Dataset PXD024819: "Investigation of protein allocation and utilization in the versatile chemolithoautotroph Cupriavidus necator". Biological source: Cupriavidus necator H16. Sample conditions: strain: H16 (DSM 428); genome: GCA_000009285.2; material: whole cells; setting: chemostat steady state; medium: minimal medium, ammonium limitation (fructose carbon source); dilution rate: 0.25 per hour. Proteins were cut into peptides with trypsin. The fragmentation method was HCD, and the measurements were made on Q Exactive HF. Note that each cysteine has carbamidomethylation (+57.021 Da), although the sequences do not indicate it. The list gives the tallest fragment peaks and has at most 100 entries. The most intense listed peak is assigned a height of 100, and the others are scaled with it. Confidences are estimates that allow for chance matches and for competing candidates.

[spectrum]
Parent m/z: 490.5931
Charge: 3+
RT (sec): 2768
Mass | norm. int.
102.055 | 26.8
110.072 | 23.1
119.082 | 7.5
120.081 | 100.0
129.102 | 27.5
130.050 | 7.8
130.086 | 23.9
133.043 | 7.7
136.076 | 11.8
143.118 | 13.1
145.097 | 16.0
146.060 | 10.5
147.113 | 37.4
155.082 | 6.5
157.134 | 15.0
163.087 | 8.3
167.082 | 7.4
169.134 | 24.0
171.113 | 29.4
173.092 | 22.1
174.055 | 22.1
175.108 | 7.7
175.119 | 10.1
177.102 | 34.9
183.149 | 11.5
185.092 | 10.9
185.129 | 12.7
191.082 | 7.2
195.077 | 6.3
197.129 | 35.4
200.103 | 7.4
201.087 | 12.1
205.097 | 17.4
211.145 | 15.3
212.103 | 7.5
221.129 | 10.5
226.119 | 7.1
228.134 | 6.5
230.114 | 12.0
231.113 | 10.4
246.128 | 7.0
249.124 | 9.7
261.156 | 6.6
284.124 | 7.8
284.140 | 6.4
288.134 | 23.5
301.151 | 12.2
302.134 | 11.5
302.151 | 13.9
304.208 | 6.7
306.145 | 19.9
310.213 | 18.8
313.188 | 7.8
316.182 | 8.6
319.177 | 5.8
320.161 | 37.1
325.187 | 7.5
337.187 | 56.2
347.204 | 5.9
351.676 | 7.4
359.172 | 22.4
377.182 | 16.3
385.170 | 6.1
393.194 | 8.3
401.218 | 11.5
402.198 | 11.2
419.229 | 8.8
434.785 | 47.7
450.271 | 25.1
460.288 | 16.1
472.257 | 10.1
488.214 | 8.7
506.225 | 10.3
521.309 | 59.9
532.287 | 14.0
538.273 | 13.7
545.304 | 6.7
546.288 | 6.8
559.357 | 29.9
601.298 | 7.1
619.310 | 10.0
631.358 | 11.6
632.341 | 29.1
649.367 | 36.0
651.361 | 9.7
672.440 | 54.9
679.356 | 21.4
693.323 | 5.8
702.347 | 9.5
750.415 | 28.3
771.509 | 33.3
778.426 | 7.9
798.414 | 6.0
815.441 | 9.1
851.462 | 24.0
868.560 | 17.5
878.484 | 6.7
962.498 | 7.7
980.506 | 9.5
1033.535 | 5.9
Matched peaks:
- 147.113: y1 +K
- 337.187: y2 +W(kyn)
- 450.271: y3 +I
- 521.309: y4 +A
- 261.156: y4++
- 649.367: y5 +Q
- 325.187: y5++
- 750.415: y6 +T
- 851.462: y7 +T
- 980.506: y8 +E
- 171.113: b2 +IG
- 419.229: b4 +FT
- 619.310: b6 +AE
- 129.102: y1-H2O
- 130.086: y1-NH3
- 319.177: y2-H2O
- 320.161: y2-NH3
- 632.341: y5-NH3
- 962.498: y8-H2O
- 1033.535: y9-H2O
- 401.218: b4-H2O
- 472.257: b5-H2O
- 601.298: b6-H2O
- 702.347: b7-H2O
- 143.118: a2
- 284.124: internal TAE-H2O
- 288.134: internal GFT-H2O
- 301.151: internal TQA
- 302.134: internal TAE
- 306.145: internal GFT
- 313.188: internal QAI
- 377.182: internal GFTA
- 402.198: internal TTQA
- 102.055: immonium E
- 120.081: immonium F
Rank 1: IGFTAETTQAIW(kyn)K (confidence 0.90)
PTMs: oxidation to kynurenine on W12
Precursor mass error: +0.9 ppm
Bonds covered: 10 of 12
Source protein: ABC-type transporter, periplasmic component: NitT family (H16_A0359, Q0KER1)
Taxon: Cupriavidus necator